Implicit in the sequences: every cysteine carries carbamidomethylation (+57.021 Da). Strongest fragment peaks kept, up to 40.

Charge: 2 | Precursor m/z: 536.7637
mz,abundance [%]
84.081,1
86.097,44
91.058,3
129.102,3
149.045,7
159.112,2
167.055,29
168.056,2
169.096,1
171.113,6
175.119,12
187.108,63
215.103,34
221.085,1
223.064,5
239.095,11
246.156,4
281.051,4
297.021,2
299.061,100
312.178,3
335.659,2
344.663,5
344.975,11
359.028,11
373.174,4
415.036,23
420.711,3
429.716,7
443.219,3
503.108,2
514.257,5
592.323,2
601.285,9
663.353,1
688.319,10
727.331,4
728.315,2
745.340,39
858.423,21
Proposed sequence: DVLGSSAMHR, very high, 99%
Modifications: none | Molecular formula: C43H73N15O15S | Calculated mass: 1071.5131 Da | Precursor mass error: -0.3 ppm | Cleavages seen: 8 of 9 | Protein: non-specific protein-tyrosine kinase (CCNA_00163, A0A0H3C4L4) | Protein positions: 633-642 | Measured neutral mass: 1071.513 Da | Order taken from the database: D1-V2
Peaks accounted for: a2 at 187.108, immonium L/I at 86.097, y7 at 745.340, b2 at 215.103, y8 at 858.423, y1 at 175.119, y6 at 688.319, y5 at 601.285, y8^2 at 429.716, internal LG at 171.113, y4 at 514.257, y6^2 at 344.663, y7^2 at 373.174, y7-H2O at 727.331, y2 at 312.178, y3 at 443.219, y8-H2O^2 at 420.711, y6-H2O^2 at 335.659, y7-NH3 at 728.315

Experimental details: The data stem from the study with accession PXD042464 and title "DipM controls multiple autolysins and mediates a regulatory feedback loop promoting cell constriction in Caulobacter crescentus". Source organism: Caulobacter vibrioides. The sample: strain: NA1000 derivative; material: cells; extract: anti-FLAG co-immunoprecipitation after formaldehyde crosslinking. The protease used was trypsin. The instrument was Q Exactive Plus, and the fragmentation method was HCD.